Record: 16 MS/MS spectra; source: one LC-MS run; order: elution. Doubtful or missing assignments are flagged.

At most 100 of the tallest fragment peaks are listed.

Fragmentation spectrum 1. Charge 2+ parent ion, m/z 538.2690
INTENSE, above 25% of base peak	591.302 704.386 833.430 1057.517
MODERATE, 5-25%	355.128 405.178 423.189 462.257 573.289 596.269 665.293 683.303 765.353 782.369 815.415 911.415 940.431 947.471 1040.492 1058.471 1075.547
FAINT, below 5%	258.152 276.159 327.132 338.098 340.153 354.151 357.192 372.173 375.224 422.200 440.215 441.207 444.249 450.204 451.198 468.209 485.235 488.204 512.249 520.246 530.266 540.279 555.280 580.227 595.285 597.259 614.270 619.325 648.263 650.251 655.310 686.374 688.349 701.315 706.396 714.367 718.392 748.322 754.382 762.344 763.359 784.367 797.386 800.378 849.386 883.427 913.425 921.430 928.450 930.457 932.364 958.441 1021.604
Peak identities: 276.16 y2 +EK | 375.22 y3 +V | 462.26 y4 +S | 591.30 y5 +E | 704.39 y6 +L | 833.43 y7 +Q[+0.9840] | 947.47 y8 +N | 485.24 b4 | 614.27 b5 +E | 701.32 b6 +S | 800.38 b7 +V | 444.25 y4-H2O | 573.29 y5-H2O | 686.37 y6-H2O | 815.42 y7-H2O | 930.46 y8-NH3 | 355.13 b3-NH3 | 468.21 b4-NH3 | 596.27 b5-H2O | 597.26 b5-NH3 | 683.30 b6-H2O | 782.37 b7-H2O | 911.42 b8-H2O
Hits:
1. QNQ[+0.9840]LESVEK 95%
Modified residues: deamidation on Q3
Cleavages seen: 7 of 8

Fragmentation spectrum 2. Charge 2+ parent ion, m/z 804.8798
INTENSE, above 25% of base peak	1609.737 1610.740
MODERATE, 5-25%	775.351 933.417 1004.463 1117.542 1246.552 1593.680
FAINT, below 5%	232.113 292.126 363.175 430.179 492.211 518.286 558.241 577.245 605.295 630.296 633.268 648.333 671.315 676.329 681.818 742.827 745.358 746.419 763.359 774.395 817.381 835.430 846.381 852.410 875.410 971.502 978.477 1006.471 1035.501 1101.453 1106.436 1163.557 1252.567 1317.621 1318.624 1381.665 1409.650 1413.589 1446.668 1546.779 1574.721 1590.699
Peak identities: 775.35 y7 | 846.38 y8 +A | 933.42 y9 +S | 1004.46 y10 +A | 1117.54 y11 +L | 1317.62 y13 +AQ[+0.9840] | 292.13 b2 +YQ | 492.21 b4 +AQ[+0.9840] | 605.30 b5 +L | 676.33 b6 +A | 763.36 b7 +S | 745.36 b7-H2O | 817.38 b8-NH3 | 648.33 a6 | 1318.62 y13+i
Hits:
1. YQAQ[+0.9840]LASAPEGSEEK 90%
Modified residues: deamidation on Q4
Cleavages seen: 6 of 14

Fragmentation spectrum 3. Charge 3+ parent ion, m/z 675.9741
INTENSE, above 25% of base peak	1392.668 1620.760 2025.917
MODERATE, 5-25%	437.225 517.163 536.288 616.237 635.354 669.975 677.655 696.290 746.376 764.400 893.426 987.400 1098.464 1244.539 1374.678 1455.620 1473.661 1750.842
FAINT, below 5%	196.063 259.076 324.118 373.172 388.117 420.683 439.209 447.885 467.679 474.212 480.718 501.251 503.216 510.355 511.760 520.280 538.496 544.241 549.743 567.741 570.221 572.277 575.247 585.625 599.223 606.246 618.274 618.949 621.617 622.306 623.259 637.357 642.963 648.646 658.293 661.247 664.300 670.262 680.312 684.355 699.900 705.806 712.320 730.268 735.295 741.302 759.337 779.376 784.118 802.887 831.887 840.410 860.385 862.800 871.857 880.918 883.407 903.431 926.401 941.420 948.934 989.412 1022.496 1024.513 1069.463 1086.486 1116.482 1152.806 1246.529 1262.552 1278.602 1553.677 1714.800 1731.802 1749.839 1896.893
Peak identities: 536.29 y4 | 635.35 y5 +V | 764.40 y6 +E | 893.43 y7 +E | 1392.67 y11 | 746.38 y12²⁺ +V | 1620.76 y13 +E | 1749.84 y14 +E | 1896.89 y15 +M[+15.9949] | 948.93 y15²⁺ | 503.22 b8²⁺ | 696.29 b11²⁺ +QEE | 926.40 b15²⁺ | 1374.68 y11-H2O | 1731.80 y14-H2O | 259.08 b2-H2O | 388.12 b3-H2O | 517.16 b4-H2O | 616.24 b5-H2O | 730.27 b6-H2O | 941.42 b8-CH4SO | 987.40 b8-H2O | 623.26 b10-NH3²⁺ | 860.39 b14-NH3²⁺ | 669.98 precursor-H2O³⁺ | 2025.92 precursor
Hits:
1. EM[+15.9949]EEVNKQ[+0.9840]QEEVVFDR 55%
2. EM[+15.9949]EEVN[+0.9840]KQQEEVVFDR 25%
3. EM[+15.9949]EEVNKQQ[+0.9840]EEVVFDR 20%
The fragments leave the site open.

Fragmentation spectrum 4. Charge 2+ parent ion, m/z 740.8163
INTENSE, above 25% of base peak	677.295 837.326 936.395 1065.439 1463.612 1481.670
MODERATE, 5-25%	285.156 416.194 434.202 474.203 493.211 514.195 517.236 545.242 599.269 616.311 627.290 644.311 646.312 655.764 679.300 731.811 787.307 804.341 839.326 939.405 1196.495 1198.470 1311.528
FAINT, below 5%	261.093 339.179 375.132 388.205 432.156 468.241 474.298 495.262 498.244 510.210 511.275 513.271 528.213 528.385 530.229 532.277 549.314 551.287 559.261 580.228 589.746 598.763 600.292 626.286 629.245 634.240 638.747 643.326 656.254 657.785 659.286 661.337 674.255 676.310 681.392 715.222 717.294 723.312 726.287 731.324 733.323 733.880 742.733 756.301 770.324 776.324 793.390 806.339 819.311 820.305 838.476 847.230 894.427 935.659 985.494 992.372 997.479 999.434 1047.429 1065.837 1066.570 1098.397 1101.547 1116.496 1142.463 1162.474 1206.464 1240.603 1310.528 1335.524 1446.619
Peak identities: 493.21 y4 | 677.30 y6 +PS | 837.33 y7 +C[+57.0215] | 936.40 y8 +V | 1065.44 y9 +E | 1310.53 y11 +NM | 655.76 y11²⁺ | 285.16 b3 +GLN | 416.19 b4 +M | 545.24 b5 +E | 644.31 b6 +V | 804.34 b7 +C[+57.0215] | 659.29 y6-H2O | 819.31 y7-H2O | 820.31 y7-NH3 | 1047.43 y9-H2O | 589.75 y10-H2O²⁺ | 528.21 b5-NH3 | 627.29 b6-NH3 | 787.31 b7-NH3 | 1142.46 b11-H2O | 388.21 a4 | 616.31 a6 | 731.81 precursor-H2O²⁺ | 261.09 internal ME | 375.13 internal NME | 474.20 internal NMEV
Hits:
1. GLNMEVC[+57.0215]PSGDC[+71.0371]K 75%

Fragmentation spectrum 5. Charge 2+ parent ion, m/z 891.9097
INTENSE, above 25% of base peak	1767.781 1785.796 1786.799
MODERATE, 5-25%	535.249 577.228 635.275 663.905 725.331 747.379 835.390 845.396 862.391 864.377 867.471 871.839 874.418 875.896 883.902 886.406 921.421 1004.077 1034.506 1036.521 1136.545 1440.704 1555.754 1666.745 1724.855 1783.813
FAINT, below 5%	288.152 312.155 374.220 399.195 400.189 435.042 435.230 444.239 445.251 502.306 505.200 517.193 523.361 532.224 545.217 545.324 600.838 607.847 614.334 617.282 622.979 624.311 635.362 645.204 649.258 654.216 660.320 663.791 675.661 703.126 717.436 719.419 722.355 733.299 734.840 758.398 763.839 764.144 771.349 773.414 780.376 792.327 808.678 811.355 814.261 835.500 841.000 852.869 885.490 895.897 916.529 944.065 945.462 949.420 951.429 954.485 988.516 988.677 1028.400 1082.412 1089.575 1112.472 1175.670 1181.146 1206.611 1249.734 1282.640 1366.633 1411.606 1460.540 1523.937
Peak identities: nothing assigned
Hits: no confident match

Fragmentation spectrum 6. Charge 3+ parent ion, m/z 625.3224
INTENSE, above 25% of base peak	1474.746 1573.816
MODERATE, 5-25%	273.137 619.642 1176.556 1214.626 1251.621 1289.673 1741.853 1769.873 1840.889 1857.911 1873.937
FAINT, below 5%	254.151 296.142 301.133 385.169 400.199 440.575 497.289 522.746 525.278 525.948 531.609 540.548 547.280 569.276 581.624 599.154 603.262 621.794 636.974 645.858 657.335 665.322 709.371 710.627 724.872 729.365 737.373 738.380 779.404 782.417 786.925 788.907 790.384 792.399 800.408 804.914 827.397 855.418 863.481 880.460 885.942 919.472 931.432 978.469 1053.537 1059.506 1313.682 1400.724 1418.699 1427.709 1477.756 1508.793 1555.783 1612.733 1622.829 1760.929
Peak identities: 497.29 y4 | 782.42 y7 +ADV | 919.47 y8 +H | 737.37 y13²⁺ | 786.93 y14²⁺ +V | 301.13 b2 +NW | 400.20 b3 +V | 1555.78 y14-NH3 | 1741.85 y15-NH3 | 855.42 b15-NH3²⁺ | 273.14 a2
Hits:
1. NWVGQIQQHADVHVNK as its M+1 isotope 60%
2. NWVGQIQ[+0.9840]QHADVHVNK 20%
3. NWVGQIQQ[+0.9840]HADVHVNK 5%

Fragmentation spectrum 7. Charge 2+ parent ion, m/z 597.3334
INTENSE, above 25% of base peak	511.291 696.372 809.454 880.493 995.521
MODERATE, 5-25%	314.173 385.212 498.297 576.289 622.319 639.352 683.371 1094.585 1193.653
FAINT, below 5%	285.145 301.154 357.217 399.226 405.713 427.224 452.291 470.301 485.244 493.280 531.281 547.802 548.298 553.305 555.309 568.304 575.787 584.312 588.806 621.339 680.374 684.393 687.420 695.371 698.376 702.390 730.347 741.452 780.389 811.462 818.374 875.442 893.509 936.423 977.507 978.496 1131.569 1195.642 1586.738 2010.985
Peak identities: 301.15 y3 +D[-18.0106]GK | 511.29 y5 +PI | 639.35 y6 +Q | 696.37 y7 +G | 809.45 y8 +L | 880.49 y9 +A | 995.52 y10 +D | 1094.59 y11 +V | 547.80 y11²⁺ | 314.17 b3 +VVD | 385.21 b4 +A | 498.30 b5 +L | 555.31 b6 +G | 683.37 b7 +Q | 893.51 b9 +PI | 493.28 y5-H2O | 621.34 y6-H2O | 622.32 y6-NH3 | 977.51 y10-H2O | 978.50 y10-NH3 | 357.22 a4 | 470.30 a5 | 1193.65 precursor | 399.23 internal VDAL
Hits:
1. VVDALGQPID[-18.0106]GK 90%
Modified residues: dehydration on D10
Cleavages seen: 8 of 11

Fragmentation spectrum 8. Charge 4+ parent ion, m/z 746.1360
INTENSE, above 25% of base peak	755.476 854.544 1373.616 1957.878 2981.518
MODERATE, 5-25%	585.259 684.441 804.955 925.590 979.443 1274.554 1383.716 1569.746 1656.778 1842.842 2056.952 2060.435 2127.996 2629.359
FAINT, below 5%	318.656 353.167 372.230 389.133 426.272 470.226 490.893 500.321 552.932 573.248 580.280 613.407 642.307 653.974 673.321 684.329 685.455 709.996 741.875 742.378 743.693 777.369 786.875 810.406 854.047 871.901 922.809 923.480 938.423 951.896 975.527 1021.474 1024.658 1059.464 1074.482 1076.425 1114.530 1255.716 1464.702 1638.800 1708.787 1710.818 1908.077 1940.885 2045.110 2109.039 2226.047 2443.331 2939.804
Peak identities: 372.23 y3 +PQK | 500.32 y4 +K | 613.41 y5 +I | 684.44 y6 +A | 755.48 y7 +A | 854.54 y8 +V | 925.59 y9 +A | 1024.66 y10 +V | 804.96 y16²⁺ | 1908.08 y19 +AEV | 2045.11 y20 +H | 2443.33 y24 | 2629.36 y26 +AD | 1383.72 y27²⁺ +H | 922.81 y27³⁺ | 1074.48 b10 | 573.25 b11²⁺ +A | 1274.55 b12 +E | 1373.62 b13 +V | 490.89 b14³⁺ +P | 1569.75 b15 +V | 1656.78 b16 +S | 552.93 b16³⁺ | 1842.84 b18 +AD | 1957.88 b19 +D | 979.44 b19²⁺ | 2056.95 b20 +V | 2128.00 b21 +A | 710.00 b21³⁺ | 741.88 precursor-NH3⁴⁺ | 2981.52 precursor | 389.13 internal SADD | 470.23 internal PVSAD
Hits:
1. SQHADAQAQHAEVPVSADDVAVAAIKPQK 99%
Modified residues: none
Cleavages seen: 20 of 28

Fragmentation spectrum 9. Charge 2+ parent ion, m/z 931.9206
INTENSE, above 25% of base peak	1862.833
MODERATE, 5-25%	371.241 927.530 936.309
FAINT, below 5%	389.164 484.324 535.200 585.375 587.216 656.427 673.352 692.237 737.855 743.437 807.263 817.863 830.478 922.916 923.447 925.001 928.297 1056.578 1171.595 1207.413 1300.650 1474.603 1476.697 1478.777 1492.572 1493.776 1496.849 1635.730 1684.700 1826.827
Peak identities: nothing assigned
Hits: unidentified

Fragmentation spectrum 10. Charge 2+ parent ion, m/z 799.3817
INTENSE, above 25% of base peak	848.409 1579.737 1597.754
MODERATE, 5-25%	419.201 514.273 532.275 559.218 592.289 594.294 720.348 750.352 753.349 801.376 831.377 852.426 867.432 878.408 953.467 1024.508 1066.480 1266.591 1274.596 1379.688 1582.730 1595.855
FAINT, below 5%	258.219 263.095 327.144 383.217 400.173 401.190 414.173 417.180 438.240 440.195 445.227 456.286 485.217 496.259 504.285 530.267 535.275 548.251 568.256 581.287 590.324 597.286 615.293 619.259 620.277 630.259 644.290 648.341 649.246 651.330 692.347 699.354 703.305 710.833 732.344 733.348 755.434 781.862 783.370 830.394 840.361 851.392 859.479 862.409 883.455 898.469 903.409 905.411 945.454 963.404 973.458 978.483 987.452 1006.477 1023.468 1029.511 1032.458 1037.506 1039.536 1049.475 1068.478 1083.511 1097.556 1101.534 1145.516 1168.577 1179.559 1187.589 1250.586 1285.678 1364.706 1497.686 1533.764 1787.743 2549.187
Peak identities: 535.28 y4 | 592.29 y5 +G | 720.35 y6 +Q | 848.41 y7 +Q | 1066.48 y8 +W[+31.9898] | 1179.56 y9 +L | 1266.59 y10 +S | 1379.69 y11 +L | 419.20 b4 | 532.28 b5 +L | 750.35 b6 +W[+31.9898] | 878.41 b7 +Q | 1006.48 b8 +Q | 830.39 y7-H2O | 831.38 y7-NH3 | 581.29 y9-H2O²⁺ | 401.19 b4-H2O | 514.27 b5-H2O | 732.34 b6-H2O | 504.29 a5 | 1597.75 precursor
Hits:
1. MSLSLW[+31.9898]QQGTC[+57.0215]VR 90%
Modified residues: dioxidation on W6 and carbamidomethylation on C11
Cleavages seen: 8 of 12

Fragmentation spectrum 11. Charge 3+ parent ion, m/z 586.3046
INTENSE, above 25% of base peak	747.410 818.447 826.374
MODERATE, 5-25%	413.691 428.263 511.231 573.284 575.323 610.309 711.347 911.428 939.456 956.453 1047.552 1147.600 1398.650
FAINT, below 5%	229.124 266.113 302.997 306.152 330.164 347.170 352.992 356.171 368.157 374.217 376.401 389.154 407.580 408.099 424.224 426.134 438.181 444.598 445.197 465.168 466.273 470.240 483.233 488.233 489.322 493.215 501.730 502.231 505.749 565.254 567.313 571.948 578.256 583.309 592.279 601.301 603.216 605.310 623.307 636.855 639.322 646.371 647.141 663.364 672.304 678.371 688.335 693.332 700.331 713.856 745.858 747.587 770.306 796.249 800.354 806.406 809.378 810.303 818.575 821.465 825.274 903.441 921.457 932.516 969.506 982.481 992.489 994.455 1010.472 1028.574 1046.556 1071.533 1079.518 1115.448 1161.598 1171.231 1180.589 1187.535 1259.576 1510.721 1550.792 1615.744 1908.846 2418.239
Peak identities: 747.41 y6 | 818.45 y7 +A | 466.27 y8²⁺ +I | 1046.56 y9 +D | 1147.60 y10 +T | 511.23 b5 | 711.35 b7 +VT | 356.17 b7²⁺ | 826.37 b8 +D | 413.69 b8²⁺ | 939.46 b9 +I | 505.75 b10²⁺ +A | 1398.65 b13 +C[+57.0215]VE | 493.22 b5-H2O | 592.28 b6-H2O | 693.33 b7-H2O | 347.17 b7-H2O²⁺ | 921.46 b9-H2O | 992.49 b10-H2O | 483.23 a5 | 502.23 internal C[+57.0215]VEL
Hits:
1. THANSVTDIAC[+57.0215]VELVK 90%
Modified residues: carbamidomethylation on C11
Cleavages seen: 7 of 15

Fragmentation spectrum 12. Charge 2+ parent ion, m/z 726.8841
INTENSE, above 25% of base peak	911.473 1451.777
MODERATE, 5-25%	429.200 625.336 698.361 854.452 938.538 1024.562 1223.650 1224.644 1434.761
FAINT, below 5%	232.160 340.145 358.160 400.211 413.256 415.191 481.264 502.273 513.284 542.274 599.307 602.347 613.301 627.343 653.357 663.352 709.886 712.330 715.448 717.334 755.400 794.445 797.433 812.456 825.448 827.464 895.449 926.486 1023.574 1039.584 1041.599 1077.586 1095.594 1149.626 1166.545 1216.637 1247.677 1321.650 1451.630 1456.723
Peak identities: 502.27 y5 | 698.36 y7 +VN[-17.0265] | 797.43 y8 +V | 911.47 y10 +GG | 1024.56 y11 +I | 1095.59 y12 +A | 1224.64 y13 +E | 358.16 b3 +DIE | 429.20 b4 +A | 542.27 b5 +I | 599.31 b6 +G | 755.40 b8 +GV | 854.45 b9 +V | 340.15 b3-H2O
Hits:
1. DIEAIGGVVN[-17.0265]AQAGR 70%

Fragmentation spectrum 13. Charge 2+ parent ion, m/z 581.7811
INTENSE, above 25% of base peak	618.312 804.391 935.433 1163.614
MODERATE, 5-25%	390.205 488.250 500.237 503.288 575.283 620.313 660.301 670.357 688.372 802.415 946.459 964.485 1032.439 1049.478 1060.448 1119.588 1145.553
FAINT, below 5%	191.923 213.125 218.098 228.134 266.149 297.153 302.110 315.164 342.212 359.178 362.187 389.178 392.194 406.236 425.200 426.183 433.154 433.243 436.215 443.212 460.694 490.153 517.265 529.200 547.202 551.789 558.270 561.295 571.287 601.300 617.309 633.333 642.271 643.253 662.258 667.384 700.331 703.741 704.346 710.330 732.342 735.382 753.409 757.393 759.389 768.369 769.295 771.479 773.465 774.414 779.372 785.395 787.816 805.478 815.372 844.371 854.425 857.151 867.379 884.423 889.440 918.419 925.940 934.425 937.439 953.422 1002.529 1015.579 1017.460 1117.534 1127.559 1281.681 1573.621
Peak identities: 390.21 y4 | 503.29 y5 +I | 618.31 y6 +D | 804.39 y7 +W | 935.43 y8 +M | 1049.48 y9 +N | 228.13 b2 +LN | 359.18 b3 +M | 918.42 y8-NH3 | 1032.44 y9-NH3 | 642.27 b5-H2O | 643.25 b5-NH3 | 433.15 internal MWD | 547.20 internal NMWD
Hits:
1. LNMWDIGGQ[+0.9840]K 95%
Modified residues: deamidation on Q9
Cleavages seen: 6 of 9

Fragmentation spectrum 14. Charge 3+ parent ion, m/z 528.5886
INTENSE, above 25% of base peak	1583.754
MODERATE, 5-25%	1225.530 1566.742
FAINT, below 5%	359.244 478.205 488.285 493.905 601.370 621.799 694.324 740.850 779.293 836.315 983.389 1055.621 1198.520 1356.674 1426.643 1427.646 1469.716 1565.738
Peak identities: 359.24 y3 +IAR | 488.29 y4 +E | 601.37 y5 +I | 621.80 y11²⁺ | 1469.72 y13 +NI | 779.29 b7 | 836.32 b8 +G | 983.39 b9 +F | 1225.53 b11 +IE | 1583.75 precursor
Hits:
1. NNINVEGGFIEIAR with a calcium ion in place of two protons (+37.947 Da) (unlocalised) 90%

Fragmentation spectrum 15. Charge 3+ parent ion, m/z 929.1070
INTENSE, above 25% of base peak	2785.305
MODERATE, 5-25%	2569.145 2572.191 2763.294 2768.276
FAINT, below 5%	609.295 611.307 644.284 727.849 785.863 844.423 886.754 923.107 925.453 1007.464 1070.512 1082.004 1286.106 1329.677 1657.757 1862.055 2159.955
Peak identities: 727.85 y13²⁺ | 2159.96 y20 | 844.42 b8 | 609.30 b6-NH3 | 923.11 precursor-H2O³⁺
Hits:
1. QSPAEIFADLGSDPVNGM[+15.9949]TQHDVQGR 35%

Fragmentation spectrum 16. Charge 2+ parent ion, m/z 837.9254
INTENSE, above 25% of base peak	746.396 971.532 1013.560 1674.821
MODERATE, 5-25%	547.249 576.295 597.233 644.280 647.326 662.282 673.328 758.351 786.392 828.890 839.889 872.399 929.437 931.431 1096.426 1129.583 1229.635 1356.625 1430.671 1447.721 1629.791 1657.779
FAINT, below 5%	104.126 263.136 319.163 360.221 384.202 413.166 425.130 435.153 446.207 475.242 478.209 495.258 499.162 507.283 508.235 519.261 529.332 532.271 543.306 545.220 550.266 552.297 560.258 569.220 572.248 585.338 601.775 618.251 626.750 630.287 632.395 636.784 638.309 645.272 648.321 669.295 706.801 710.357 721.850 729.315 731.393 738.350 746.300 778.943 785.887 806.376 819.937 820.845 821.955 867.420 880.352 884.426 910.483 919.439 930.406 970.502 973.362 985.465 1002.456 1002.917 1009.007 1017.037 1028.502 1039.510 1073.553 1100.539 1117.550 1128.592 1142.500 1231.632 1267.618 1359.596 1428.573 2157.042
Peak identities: 475.24 y3 +WNR | 576.30 y4 +T | 647.33 y5 +A | 746.40 y6 +V | 1013.56 y9 +PGI | 507.28 y9²⁺ | 1128.59 y10 +D | 1229.64 y11 +T | 1447.72 y12 +W[+31.9898] | 446.21 b3 +NLW[+31.9898] | 547.25 b4 +T | 662.28 b5 +D | 929.44 b8 +PGI | 1028.50 b9 +V | 630.29 y5-NH3 | 1430.67 y12-NH3 | 644.28 b5-H2O | 519.26 a4 | 435.15 internal W[+31.9898]TD
Hits:
1. NLW[+31.9898]TDPGIVATWNR 90%
Modified residues: dioxidation on W3
Cleavages seen: 8 of 13

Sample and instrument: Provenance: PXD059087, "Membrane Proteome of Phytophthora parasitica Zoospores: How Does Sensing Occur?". organism=Phytophthora nicotianae. Flagella and cell bodies separated, membrane proteins enriched (Mem-PER kit), SDS-PAGE gel bands trypsin-digested, C18 desalted; nanoElute C18 Aurora column, timsTOF Pro, positive DDA-PASEF, PEAKS label-free quantification. Experimental condition: material: zoospore flagella membrane fraction; time: zoospore stage; medium: V8 liquid medium, then 2% water agar for 7 days, zoospores released in water; extract: membrane-enriched (Mem-PER), SDS-PAGE gel band in-gel tryptic digest. enzyme=trypsin. What were the spectra measured on? timsTOF Pro.